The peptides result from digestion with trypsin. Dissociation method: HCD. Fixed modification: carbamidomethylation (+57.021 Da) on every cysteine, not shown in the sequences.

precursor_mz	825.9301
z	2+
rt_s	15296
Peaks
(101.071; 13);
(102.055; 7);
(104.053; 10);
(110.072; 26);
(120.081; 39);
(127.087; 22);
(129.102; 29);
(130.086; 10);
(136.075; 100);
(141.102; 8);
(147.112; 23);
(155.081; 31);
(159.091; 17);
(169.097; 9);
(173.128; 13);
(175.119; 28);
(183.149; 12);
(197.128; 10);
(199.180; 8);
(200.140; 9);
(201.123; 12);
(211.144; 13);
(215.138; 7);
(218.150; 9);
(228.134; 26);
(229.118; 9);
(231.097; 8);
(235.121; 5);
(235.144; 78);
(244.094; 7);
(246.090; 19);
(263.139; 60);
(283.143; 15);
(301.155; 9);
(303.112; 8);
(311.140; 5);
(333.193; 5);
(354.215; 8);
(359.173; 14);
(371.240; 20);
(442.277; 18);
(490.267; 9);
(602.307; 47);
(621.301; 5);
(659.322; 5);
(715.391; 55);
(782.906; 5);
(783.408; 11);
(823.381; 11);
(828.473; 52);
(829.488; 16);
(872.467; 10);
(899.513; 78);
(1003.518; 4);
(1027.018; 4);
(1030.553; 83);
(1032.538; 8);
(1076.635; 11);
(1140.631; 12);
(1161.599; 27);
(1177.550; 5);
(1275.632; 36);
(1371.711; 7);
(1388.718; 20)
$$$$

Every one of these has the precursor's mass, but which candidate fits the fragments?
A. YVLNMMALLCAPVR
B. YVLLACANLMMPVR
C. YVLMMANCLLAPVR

Best fit: A

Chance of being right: 0.99
Ions assigned: 175.12 -> y1, 371.24 -> y3, 442.28 -> y4, 602.31 -> y5, 715.39 -> y6, 828.47 -> y7, 899.51 -> y8, 1030.55 -> y9, 1161.60 -> y10, 1275.63 -> y11, 1388.72 -> y12, 263.14 -> b2, 490.27 -> b4, 621.30 -> b5, 823.38 -> b7, 354.22 -> y3-NH3, 235.14 -> a2, 141.10 -> AP-CO internal, 169.10 -> AP internal, 197.13 -> PV internal, 200.14 -> LN-CO internal, 228.13 -> LN internal, 246.09 -> NM internal, 359.17 -> LNM internal, 104.05 -> immonium M, 136.08 -> immonium Y